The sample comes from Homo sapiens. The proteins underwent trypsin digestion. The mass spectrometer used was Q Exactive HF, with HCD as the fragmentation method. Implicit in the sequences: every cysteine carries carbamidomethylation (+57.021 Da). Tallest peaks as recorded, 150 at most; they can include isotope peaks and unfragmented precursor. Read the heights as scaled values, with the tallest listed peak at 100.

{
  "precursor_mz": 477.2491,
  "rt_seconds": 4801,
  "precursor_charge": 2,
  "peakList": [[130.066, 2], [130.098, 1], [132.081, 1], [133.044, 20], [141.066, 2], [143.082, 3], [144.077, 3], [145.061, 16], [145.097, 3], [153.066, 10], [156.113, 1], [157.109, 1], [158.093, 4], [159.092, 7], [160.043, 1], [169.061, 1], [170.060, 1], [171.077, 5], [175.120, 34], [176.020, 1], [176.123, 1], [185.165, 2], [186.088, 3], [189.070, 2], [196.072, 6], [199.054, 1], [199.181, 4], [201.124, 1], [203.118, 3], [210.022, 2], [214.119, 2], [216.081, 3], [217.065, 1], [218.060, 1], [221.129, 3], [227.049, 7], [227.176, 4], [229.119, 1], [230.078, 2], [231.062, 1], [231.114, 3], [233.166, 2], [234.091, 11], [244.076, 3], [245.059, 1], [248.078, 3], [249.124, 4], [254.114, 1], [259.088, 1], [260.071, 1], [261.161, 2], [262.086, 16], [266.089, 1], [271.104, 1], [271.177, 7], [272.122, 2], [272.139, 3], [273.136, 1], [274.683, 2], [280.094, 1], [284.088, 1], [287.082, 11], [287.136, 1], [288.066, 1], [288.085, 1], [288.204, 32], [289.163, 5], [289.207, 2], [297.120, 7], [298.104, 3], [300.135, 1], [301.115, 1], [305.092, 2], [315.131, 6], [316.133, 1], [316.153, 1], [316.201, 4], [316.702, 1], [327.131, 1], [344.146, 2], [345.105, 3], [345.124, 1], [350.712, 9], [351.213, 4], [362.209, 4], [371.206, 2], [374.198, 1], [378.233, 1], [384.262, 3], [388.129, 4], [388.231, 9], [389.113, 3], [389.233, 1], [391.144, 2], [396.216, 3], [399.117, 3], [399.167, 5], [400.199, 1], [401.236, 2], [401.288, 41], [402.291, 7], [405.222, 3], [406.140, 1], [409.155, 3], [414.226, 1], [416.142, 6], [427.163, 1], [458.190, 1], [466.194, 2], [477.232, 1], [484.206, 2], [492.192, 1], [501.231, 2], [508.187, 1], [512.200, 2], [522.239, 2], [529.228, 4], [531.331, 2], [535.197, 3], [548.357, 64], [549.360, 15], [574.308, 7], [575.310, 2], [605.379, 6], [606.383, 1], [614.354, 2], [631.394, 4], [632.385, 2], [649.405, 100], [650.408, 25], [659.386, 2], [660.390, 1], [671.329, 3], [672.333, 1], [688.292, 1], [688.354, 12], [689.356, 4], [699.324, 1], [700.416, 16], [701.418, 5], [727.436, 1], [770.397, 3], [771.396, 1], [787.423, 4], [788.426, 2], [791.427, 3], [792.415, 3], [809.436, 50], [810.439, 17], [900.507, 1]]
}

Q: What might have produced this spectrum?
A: [+43.0058]-TCTFILR
Conf.: 0.85
Alternative assignments: other, probability 0.15

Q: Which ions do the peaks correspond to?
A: 133.044 (immonium C(cam)), 145.061 (b1), 157.109 (y1-18), 158.093 (y1-17), 175.120 (y1), 176.123 (y1 isotope), 199.181 (internal-IL-28), 221.129 (internal-TF-28), 227.176 (internal-IL), 231.114 (internal-TF-18), 233.166 (internal-FI-28), 234.091 (internal-CT-28), 244.076 (internal-CT-18), 249.124 (internal-TF), 261.161 (internal-FI), 262.086 (internal-CT), 271.177 (y2-17), 274.683 (y4^2), 287.082 (b2-18), 288.085 (b2-18 isotope), 288.204 (y2), 289.207 (y2 isotope), 305.092 (b2), 316.201 (y5-18^2), 316.702 (y5-18^2 isotope), 362.209 (internal-TFI), 384.262 (y3-17), 388.129 (b3-18), 391.144 (internal-CTF-18), 396.216 (y6-18^2), 401.288 (y3), 402.291 (y3 isotope), 405.222 (y6^2), 406.140 (b3), 409.155 (internal-CTF), 522.239 (internal-CTFI), 531.331 (y4-17), 535.197 (b4-18), 548.357 (y4), 549.360 (y4 isotope), 631.394 (y5-18), 632.385 (y5-17), 649.405 (y5), 650.408 (y5 isotope), 791.427 (y6-18), 792.415 (y6-17), 809.436 (y6), 810.439 (y6 isotope)